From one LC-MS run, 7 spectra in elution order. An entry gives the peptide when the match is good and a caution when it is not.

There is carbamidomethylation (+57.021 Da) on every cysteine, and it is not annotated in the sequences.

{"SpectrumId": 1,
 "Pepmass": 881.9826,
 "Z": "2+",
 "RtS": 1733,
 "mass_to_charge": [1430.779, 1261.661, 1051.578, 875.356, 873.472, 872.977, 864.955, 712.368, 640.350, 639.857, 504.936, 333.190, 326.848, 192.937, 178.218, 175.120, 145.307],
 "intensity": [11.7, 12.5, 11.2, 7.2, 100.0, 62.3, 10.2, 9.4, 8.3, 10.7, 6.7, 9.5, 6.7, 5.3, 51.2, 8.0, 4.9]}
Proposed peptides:
  QKVEPLRAELHEGTR 0.90
Assigned peaks:
y1	175.120
y3	333.190
y6	712.368
y11++	639.857
b9	1051.578
b12	1430.779
y11-NH3	1261.661
precursor-H2O++	872.977
precursor-NH3++	873.472

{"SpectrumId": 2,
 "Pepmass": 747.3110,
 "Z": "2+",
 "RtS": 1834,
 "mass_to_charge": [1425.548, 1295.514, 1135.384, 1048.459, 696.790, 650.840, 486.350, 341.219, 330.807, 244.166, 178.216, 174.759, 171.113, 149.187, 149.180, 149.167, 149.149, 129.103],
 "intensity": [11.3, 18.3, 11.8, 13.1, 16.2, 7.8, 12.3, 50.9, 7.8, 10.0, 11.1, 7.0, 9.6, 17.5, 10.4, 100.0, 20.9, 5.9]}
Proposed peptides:
  TPSCGDNCNFPPK 0.90
Assigned peaks:
y2	244.166
y3	341.219
y9	1048.459
y11	1295.514
y12++	696.790
y1-H2O	129.103
b10-H2O	1135.384
a2	171.113

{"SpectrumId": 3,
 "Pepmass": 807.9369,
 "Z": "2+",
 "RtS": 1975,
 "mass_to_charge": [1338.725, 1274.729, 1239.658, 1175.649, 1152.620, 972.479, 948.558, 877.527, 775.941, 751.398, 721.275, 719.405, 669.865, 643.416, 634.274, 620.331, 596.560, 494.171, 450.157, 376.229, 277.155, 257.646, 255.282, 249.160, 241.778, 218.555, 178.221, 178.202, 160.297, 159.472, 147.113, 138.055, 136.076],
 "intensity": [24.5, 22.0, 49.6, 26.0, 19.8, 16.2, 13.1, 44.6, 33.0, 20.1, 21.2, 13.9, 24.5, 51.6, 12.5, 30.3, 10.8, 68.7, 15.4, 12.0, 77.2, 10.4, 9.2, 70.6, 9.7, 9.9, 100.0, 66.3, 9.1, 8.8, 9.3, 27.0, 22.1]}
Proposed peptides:
  IYVSGM(+15.99)APHPSLAKK 0.99
Assigned peaks:
y1	147.113
y6	643.416
y8	877.527
y9	948.558
y11	1152.620
y12	1239.658
y12++	620.331
y13	1338.725
y13++	669.865
y14++	751.398
b2	277.155
b3	376.229
y12-CH4SO	1175.649
y13-CH4SO	1274.729
a2	249.160
precursor-CH4SO++	775.941
imm. Y	136.076

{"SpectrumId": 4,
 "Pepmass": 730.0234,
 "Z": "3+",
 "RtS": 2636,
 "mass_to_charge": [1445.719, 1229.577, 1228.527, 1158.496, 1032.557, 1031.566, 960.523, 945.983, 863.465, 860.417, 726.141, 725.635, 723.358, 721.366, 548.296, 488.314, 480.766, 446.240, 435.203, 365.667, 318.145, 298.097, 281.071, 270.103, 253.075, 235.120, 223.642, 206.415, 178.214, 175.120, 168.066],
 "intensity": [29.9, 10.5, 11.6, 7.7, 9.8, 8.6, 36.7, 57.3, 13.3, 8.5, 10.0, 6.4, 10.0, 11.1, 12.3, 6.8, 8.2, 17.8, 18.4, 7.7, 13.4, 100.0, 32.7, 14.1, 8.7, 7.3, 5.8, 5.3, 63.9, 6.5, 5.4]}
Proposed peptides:
  CHPGYKPTTDAPTTLICQK 0.90
Assigned peaks:
y3	435.203
y4	548.296
y7	863.465
y8	960.523
y8++	480.766
y9	1031.566
y13	1445.719
y13++	723.358
y17++	945.983
b2	298.097
b11	1228.527
a2	270.103
int HP	235.120
int PGY	318.145
int PGYK	446.240

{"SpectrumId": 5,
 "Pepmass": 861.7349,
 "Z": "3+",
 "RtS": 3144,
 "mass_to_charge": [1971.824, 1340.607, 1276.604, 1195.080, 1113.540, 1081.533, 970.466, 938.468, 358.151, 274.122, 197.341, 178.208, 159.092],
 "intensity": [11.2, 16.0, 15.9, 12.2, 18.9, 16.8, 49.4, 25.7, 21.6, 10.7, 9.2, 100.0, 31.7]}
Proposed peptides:
  NGWSAQPTCIKSCDM(+15.99)PVFKNAR 0.60
Assigned peaks:
y11	1340.607
y16++	970.466
y19++	1113.540
b3	358.151
y11-CH4SO	1276.604
y16-CH4SO++	938.468
y19-CH4SO++	1081.533
int CI	274.122
imm. W	159.092

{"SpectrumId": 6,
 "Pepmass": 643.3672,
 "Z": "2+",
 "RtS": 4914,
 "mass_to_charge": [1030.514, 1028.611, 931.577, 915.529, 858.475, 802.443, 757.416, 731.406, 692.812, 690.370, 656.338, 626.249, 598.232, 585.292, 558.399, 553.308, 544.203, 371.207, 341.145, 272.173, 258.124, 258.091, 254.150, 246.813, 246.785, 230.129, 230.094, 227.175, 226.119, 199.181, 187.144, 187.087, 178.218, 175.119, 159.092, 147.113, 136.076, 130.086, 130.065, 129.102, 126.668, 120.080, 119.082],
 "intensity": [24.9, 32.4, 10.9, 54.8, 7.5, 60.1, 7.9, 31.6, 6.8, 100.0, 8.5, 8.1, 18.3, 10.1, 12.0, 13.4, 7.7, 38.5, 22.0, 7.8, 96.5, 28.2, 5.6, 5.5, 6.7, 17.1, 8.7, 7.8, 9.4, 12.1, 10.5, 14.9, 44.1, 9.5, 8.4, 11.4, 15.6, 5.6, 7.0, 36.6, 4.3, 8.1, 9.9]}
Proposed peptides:
  AWLIASGQQLAK 0.90
Assigned peaks:
y1	147.113
y7	731.406
y8	802.443
y9	915.529
y10	1028.611
b2	258.124
b3	371.207
y1-H2O	129.102
y1-NH3	130.086
a2	230.129
int LI-CO	199.181
int LI	227.175
imm. W	159.092

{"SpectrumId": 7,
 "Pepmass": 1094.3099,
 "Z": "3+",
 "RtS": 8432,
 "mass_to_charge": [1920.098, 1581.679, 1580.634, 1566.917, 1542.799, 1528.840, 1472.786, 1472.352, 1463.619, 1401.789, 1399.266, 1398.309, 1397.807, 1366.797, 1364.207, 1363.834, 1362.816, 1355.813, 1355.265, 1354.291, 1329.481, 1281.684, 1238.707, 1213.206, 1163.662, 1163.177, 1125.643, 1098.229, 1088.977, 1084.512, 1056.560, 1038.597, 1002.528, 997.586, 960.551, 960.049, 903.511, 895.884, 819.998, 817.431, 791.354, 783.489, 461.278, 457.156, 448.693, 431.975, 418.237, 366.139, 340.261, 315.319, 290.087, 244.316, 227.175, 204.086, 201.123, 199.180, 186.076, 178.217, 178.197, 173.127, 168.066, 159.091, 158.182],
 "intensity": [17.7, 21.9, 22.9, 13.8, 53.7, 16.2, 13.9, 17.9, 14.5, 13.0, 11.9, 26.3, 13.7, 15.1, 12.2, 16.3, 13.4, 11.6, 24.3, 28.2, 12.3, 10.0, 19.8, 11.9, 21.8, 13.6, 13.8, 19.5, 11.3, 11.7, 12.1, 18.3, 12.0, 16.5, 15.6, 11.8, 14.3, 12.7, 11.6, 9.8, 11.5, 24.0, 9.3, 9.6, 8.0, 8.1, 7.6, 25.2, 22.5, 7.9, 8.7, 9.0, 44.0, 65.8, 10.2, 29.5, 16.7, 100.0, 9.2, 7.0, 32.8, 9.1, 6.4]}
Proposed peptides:
  LLLFSPSVVHLGVPLSVGVQLQDVPRGQVVK 0.90
Assigned peaks:
y3++	173.127
y7	783.489
y9	997.586
y10	1125.643
y11	1238.707
y12	1366.797
y18++	960.049
y22++	1163.177
y26++	1354.291
y27++	1397.807
b2	227.175
b3	340.261
b13	1362.816
a2	199.180
int LLFS	461.278
y18++ iso1	960.551
y27++ iso1	1398.309

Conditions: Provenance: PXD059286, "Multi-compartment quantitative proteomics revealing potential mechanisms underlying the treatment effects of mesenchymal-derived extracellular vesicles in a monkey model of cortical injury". The sample was obtained from Macaca mulatta. Aged female rhesus monkeys received a cortical injury to the hand area of primary motor cortex and were given intravenous vehicle (PBS) or mesenchymal stromal cell-derived extracellular vesicles; brain tissue, CSF and plasma proteomes were profiled over time. These runs are depleted plasma collected 14 days after injury, before the second infusion, from six monkeys. High Select depletion of abundant plasma proteins, detergent-cocktail extraction, precipitation and on-pellet trypsin digestion (SEPOD); nano-LC on 65 cm CSH C18 column, 180 min gradient, Orbitrap Fusion Lumos DDA, 240k MS1, HCD MS2 in Orbitrap. Experimental condition: material: depleted plasma; health: cortical injury of primary motor cortex; time: 14 days after injury (before second infusion). Cleaved with trypsin. Instrument and fragmentation method: Orbitrap Fusion Lumos, HCD.